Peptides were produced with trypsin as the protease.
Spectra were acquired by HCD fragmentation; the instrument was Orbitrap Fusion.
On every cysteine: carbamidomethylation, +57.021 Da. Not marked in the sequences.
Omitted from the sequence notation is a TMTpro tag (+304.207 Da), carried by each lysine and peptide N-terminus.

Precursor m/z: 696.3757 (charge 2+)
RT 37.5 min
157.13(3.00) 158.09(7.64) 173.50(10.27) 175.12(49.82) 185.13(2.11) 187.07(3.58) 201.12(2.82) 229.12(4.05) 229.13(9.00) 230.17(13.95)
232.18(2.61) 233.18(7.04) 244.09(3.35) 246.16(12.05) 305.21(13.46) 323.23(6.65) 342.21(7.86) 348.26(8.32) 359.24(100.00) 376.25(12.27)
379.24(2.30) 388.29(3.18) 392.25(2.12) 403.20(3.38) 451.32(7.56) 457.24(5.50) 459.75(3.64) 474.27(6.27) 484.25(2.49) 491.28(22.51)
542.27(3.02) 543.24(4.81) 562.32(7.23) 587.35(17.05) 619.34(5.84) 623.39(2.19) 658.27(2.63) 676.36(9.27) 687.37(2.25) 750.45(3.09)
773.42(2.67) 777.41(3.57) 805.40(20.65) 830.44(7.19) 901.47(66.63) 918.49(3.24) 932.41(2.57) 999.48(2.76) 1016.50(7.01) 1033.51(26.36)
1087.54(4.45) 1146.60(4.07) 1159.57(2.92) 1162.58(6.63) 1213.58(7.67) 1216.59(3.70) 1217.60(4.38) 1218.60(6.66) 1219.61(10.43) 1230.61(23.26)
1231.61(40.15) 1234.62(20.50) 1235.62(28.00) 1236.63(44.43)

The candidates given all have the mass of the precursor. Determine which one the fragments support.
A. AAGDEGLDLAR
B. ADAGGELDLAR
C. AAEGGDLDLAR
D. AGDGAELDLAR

Choose B, ADAGGELDLAR. Matched ions (b and y): 13 for A, 18 for B, 11 for C and 12 for D.

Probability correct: 99%
Peak identities: y1 at 175.12 | y2 at 246.16 | y3 at 359.24 | y4 at 474.27 | y5 at 587.35 | y7 at 773.42 | y8 at 830.44 | y9 at 901.47 | y10 at 1016.50 | b1 at 376.25 | b2 at 491.28 | b3 at 562.32 | b4 at 619.34 | b5 at 676.36 | b6 at 805.40 | b7 at 918.49 | b8 at 1033.51 | b9 at 1146.60 | y1-NH3 at 158.09 | y2-NH3 at 229.13 | y3-NH3 at 342.21 | y4-NH3 at 457.24 | y10-NH3 at 999.48 | a1 at 348.26 | a6 at 777.41 | precursor-H2O²⁺ at 687.37 | int LA-CO at 157.13 | int LA at 185.13 | int DA at 187.07 | int LD-CO at 201.12 | int LD at 229.12 | int DAG at 244.09 | intact tag at 305.21